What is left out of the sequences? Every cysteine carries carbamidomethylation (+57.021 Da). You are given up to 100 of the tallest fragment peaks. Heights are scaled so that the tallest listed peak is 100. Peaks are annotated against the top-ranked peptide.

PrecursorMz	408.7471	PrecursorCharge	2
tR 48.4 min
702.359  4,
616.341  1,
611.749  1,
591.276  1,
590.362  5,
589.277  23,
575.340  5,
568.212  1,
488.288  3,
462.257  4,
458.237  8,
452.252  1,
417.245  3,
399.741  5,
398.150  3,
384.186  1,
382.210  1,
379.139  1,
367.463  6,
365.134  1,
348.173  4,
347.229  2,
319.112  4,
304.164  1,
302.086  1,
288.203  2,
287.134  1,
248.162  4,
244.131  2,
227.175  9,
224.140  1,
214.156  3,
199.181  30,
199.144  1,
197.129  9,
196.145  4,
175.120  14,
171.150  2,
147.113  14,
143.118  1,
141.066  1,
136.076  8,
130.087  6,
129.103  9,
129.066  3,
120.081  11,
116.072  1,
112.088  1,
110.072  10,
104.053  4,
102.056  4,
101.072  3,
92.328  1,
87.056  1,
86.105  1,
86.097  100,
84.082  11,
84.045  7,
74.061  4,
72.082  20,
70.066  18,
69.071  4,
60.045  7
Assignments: 72.082 (immonium V), 74.061 (immonium T), 84.045 (immonium Q-17), 84.082 (immonium K-17), 86.097 (immonium L/I), 101.072 (a1), 129.103 (y1-18), 130.087 (y1-17), 147.113 (y1), 214.156 (a2), 224.140 (b2-18), 347.229 (y3), 399.741 (parent-18^2), 452.252 (b4-18), 462.257 (y4), 575.340 (y5)
Putative peptide: QILDTVK (95%)
Modifications: none
Molecular formula: C36H65N9O12
Calculated mass: 815.4753 Da
Precursor error: +5.4 ppm
Matched intensity: 46%
Bond coverage: 4 of 6
Protein's organism: Mus musculus

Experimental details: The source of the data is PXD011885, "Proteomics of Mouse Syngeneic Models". organism=Mus musculus. Sample details: strain: RENCA; tumor type: renal cancer; extract: membrane-enriched fraction. The digesting enzyme was trypsin. Fragmentation: HCD; instrument: Q Exactive.